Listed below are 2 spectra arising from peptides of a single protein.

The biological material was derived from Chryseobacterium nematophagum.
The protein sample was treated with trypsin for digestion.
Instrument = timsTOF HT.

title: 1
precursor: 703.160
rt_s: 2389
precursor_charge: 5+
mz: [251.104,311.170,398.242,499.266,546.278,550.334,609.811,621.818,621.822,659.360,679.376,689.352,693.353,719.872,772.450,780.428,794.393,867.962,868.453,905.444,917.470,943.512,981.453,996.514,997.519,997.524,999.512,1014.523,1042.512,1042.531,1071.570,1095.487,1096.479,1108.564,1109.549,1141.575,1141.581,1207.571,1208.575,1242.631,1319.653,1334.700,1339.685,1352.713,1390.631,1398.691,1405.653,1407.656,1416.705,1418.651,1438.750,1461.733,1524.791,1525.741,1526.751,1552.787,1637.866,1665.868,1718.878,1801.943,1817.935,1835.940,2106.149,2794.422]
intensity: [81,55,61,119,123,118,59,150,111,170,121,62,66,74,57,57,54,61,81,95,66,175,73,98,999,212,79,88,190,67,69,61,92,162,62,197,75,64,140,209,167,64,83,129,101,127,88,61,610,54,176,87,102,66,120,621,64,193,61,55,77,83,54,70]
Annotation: 546.278 = y4 | 659.360 = y5 +I | 772.450 = y6 +I | 943.512 = y8 +GN | 1071.570 = y9 +Q | 609.811 = y10++ +M[Oxidation] | 1319.653 = y11 +T | 1416.705 = y12 +P | 905.444 = b8 | 1042.512 = b9 +H | 1141.575 = b10 +V | 1242.631 = b11 +T | 621.818 = b11++ | 1339.685 = b12 +P | 1438.750 = b13 +V | 719.872 = b13++ | 1552.787 = b14 +N | 1665.868 = b15 +L | 1352.713 = y12-CH4SO | 1398.691 = y12-H2O | 1526.751 = y13-H2O | 867.962 = b16-H2O++ | 868.453 = b16-NH3++ | 1835.940 = b17-H2O | 1524.791 = a14 | 1637.866 = a15 | 311.170 = int(PVN) | 398.242 = int(GNII)
Peptide: TGTNDRFIHVTPVNLSTNQPTM[Oxidation]QGNIIHAYR
Match confidence: very strong

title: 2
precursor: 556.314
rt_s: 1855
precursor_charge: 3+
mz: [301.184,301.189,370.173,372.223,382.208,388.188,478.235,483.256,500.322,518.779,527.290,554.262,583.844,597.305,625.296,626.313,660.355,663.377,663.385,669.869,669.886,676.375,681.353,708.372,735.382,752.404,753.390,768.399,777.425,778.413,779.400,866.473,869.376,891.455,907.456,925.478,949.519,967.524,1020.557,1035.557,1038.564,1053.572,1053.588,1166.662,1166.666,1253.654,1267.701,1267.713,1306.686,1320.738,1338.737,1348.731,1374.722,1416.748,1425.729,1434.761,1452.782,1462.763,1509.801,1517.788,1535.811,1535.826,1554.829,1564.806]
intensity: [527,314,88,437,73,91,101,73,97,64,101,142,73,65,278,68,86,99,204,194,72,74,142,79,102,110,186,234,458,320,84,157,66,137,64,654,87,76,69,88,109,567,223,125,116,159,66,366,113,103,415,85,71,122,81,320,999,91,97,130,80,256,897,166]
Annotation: 301.189 = y3 +PGK | 372.223 = y4 +A | 500.322 = y5 +K | 663.385 = y6 +Y | 778.413 = y7 +D | 925.478 = y8 +F | 1053.572 = y9 +K | 527.290 = y9++ | 1166.662 = y10 +L | 1267.701 = y11 +T | 1338.737 = y12 +A | 669.869 = y12++ | 1452.782 = y13 +N | 777.425 = y14++ +T | 907.456 = y8-H2O | 1035.557 = y9-H2O | 518.779 = y9-NH3++ | 1320.738 = y12-H2O | 1434.761 = y13-H2O | 1535.826 = y14-H2O | 768.399 = y14-H2O++ | 382.208 = b4-H2O | 483.256 = b5-H2O | 1348.731 = b12-H2O | 752.404 = b14-NH3++ | 554.262 = int(KFDY)
Peptide: ITNATLKFDYKAPGK
Match confidence: very strong

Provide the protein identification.
T9SS C-terminal target domain-containing protein (D1632_03715, A0A3M7LG42).

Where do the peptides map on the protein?
TGTNDRFIHVTPVNLSTNQPTMQGNIIHAYR (61-91), ITNATLKFDYKAPGK (99-113).

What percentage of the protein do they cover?
Coverage = 46/301 residues = 15%.